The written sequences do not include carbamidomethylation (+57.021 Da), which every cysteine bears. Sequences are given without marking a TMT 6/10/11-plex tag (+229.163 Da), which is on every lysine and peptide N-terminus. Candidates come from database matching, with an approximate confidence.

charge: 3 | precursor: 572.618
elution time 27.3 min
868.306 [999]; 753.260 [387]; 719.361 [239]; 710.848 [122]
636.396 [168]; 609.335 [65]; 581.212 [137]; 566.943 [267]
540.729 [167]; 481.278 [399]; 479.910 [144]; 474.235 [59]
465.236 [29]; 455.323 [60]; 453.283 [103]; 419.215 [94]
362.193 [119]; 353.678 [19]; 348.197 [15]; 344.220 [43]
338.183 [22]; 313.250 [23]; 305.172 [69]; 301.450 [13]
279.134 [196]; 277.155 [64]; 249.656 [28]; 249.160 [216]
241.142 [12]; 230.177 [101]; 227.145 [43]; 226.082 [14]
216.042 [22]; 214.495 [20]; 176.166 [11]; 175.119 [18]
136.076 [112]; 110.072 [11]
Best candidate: GGHQNNY[Phospho]KPY - 0.99
Elemental formula: C68[13C]8H113N18[15N]2O23P | Monoisotopic mass: 1714.8234 Da | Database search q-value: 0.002 | Protein: Heterogeneous nuclear ribonucleoprotein A/B (HNRNPAB, Q99729) | Location: 323-332 | Organism: Homo sapiens | Measured neutral mass: 1714.832 Da | Order not fixed by the main ion series: G1-G2, P9-Y10
Ion assignments:
868.306 [999] "?"; 753.260 [387] "?"; 719.361 [239] "b8²⁺"; 710.848 [122] "b8-NH3²⁺"
636.396 [168] "y3"; 609.335 [65] "b4"; 581.212 [137] "?"; 566.943 [267] "p-NH3³⁺"
540.729 [167] "b7²⁺"; 481.278 [399] "b3"; 479.910 [144] "?"; 474.235 [59] "?"
465.236 [29] "?"; 455.323 [60] "internal KP"; 453.283 [103] "a3"; 419.215 [94] "b6²⁺"
362.193 [119] "b5²⁺"; 353.678 [19] "b5-NH3²⁺"; 348.197 [15] "?"; 344.220 [43] "b2"
338.183 [22] "?"; 313.250 [23] "?"; 305.172 [69] "b4²⁺"; 301.450 [13] "?"
279.134 [196] "y2"; 277.155 [64] "?"; 249.656 [28] "?"; 249.160 [216] "?"
241.142 [12] "b3²⁺"; 230.177 [101] "?"; 227.145 [43] "?"; 226.082 [14] "?"
216.042 [22] "imm Y(ph)"; 214.495 [20] "?"; 176.166 [11] "?"; 175.119 [18] "?"
136.076 [112] "imm Y"; 110.072 [11] "imm H"

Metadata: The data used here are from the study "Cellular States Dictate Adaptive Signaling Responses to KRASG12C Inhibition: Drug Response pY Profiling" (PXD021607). The sample under study is from Homo sapiens. The enzyme used for digestion was trypsin. MS/MS acquired on Q Exactive.